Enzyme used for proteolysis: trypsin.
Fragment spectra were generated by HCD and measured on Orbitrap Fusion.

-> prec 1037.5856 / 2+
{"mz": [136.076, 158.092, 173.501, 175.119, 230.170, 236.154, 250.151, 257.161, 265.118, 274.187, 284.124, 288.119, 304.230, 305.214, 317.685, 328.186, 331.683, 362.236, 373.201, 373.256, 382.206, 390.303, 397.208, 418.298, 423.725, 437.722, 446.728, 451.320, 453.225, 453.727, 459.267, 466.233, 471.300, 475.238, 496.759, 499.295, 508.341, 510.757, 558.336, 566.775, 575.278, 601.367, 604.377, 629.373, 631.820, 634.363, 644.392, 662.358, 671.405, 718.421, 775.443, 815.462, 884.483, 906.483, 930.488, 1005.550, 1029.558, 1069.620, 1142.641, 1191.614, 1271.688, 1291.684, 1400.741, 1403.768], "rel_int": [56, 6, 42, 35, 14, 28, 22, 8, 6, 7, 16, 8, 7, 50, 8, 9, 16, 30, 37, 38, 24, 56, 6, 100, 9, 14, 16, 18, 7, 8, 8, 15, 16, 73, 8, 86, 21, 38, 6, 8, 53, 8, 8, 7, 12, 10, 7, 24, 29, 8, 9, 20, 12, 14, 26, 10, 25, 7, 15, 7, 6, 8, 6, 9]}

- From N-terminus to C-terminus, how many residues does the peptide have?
  Number of residues: 13.

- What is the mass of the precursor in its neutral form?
  With 1.00728 as the proton mass, (m/z − 1.00728) × 2 = 2073.157 Da.

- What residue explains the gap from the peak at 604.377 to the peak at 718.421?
  Measured gap 114.044 versus residue mass 114.043: a match to asparagine (N).

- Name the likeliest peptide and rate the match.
  1. (+304.21)-IWNGMVGELVYGK(+304.21), confident

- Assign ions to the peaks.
  451.320 is y1; 508.341 is y2; 671.405 is y3; 1069.620 is y7; 418.298 is b1; 604.377 is b2; 718.421 is b3; 775.443 is b4; 906.483 is b5; 1005.550 is b6; 1191.614 is b8; 1403.768 is b10; 390.303 is a1; 136.076 is Y immonium; 305.214 is intact tag